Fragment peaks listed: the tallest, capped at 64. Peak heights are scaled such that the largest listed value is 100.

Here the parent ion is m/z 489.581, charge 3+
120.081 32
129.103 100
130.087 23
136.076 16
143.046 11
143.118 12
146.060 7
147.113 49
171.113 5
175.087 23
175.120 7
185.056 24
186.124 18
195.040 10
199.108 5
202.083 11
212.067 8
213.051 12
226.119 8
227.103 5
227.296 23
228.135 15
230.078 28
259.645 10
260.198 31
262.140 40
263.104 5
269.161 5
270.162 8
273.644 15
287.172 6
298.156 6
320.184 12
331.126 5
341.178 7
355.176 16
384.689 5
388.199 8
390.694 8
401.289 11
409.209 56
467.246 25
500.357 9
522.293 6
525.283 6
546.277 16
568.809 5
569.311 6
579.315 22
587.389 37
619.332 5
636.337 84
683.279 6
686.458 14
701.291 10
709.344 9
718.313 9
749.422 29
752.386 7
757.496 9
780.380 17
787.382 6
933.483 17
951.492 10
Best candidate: DNTGKW[Oxidation]LGGIFDK
Certainty: highly likely, 90%
Not ruled out: none in contention
Molecular formula: C66H99N17O21
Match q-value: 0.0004
Assigned peaks: 120.08 = imm F | 129.10 = y1-H2O | 130.09 = y1-NH3 | 143.12 = int. LG-CO | 147.11 = y1 | 171.11 = int. LG | 186.12 = int. GK | 202.08 = a2 | 212.07 = b2-H2O | 213.05 = b2-NH3 | 228.14 = int. LGG | 230.08 = b2 | 262.14 = y2 | 263.10 = int. FD | 269.16 = int. TGK-H2O | 287.17 = int. TGK | 331.13 = b3 | 388.20 = int. GKW[Oxidation] | 409.21 = y3 | 467.25 = y8-H2O++ | 522.29 = y4 | 568.81 = y10++ | 569.31 = y10++ iso1 | 579.32 = y5 | 619.33 = y11++ | 636.34 = y6 | 701.29 = b6-NH3 | 718.31 = b6 | 749.42 = y7 | 933.48 = y8-H2O | 951.49 = y8

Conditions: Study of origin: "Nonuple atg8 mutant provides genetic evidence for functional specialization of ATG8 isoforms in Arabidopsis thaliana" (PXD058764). Origin (species): Arabidopsis thaliana. The sample: strain: Col-0; material: seedlings, 7-day-old; extract: streptavidin pull-down of biotinylated proteins, on-bead trypsin digest. Digestion enzyme: trypsin. The peptide ions were fragmented by HCD; the mass spectrometer was Orbitrap Exploris 480.